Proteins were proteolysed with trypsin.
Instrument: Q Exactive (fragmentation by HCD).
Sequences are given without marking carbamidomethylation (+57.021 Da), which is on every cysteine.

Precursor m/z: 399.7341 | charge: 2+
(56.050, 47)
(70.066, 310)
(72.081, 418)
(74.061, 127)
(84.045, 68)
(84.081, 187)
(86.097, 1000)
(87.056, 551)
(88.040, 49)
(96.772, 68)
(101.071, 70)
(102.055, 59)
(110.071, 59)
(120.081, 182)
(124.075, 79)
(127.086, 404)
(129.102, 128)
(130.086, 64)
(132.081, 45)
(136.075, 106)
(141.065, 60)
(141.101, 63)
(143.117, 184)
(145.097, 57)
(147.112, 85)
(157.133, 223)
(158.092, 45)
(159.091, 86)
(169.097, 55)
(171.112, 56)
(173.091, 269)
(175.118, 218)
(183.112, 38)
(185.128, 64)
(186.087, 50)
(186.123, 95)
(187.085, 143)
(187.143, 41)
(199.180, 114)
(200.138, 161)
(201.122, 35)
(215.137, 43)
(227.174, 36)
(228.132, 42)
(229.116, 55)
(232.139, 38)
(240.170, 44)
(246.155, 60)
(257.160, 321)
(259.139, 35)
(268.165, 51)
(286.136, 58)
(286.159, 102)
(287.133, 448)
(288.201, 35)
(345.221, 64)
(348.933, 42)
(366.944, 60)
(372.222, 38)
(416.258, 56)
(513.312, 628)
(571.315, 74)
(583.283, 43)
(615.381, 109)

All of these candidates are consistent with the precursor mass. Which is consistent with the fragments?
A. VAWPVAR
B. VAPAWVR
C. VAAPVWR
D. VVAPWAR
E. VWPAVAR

Answer: E

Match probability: 98%
Annotation: 70.07 = immonium P, 72.08 = immonium V, 158.09 = y(1)-NH3, 159.09 = immonium W, 175.12 = y(1), 246.16 = y(2), 257.16 = y(5)²⁺, 268.17 = int(PAV), 345.22 = y(3), 416.26 = y(4), 513.31 = y(5)